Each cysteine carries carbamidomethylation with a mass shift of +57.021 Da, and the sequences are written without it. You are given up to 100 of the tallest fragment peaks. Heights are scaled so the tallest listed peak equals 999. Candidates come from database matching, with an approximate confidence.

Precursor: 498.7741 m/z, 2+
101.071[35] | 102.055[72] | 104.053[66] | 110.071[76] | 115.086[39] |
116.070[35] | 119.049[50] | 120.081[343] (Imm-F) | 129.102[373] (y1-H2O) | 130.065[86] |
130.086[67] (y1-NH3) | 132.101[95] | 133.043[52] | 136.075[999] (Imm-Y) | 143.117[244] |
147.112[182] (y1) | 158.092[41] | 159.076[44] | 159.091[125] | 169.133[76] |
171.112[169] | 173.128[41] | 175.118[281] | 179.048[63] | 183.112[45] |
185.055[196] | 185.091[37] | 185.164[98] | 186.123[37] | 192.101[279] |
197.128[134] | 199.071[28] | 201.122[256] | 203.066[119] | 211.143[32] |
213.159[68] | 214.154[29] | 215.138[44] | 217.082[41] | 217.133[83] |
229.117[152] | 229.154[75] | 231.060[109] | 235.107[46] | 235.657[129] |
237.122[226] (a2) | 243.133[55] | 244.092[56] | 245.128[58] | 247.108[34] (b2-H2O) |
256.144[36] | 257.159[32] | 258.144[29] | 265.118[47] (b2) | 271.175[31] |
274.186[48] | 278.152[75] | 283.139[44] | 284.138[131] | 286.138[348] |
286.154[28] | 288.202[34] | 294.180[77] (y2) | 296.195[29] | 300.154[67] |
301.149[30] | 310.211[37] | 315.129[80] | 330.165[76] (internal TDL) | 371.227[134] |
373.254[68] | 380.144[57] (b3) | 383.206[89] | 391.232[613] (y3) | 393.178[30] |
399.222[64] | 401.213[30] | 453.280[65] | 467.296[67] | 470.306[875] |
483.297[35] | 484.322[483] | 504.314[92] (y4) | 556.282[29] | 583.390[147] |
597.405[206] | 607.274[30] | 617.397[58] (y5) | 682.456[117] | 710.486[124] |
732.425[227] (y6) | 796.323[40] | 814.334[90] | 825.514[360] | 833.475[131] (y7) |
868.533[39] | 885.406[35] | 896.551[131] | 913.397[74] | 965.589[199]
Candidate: YTDLLPFK (confidence 0.99)
Mods: none; Calculated mass: 995.5328 Da; Error: +0.9 ppm; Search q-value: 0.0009; Residues the ladder does not order: none
Looks chimeric with: DDDGKPWVLPVVR (3+), giving 175.118 [y1]; 231.060 [b2]; 274.186 [y2]; 373.254 [y3]; 470.306 [y4]; 583.390 [y5]; 682.456 [y6]; 814.334 [b7]; 868.533 [y7]; 913.397 [b8]; 965.589 [y8]

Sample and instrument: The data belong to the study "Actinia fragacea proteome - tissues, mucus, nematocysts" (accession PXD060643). The specimen is from Actinia fragacea. Sample details: extract: SDT buffer protein extract, trypsin digest. The protease here was trypsin. Note that the instrument was Q Exactive HF.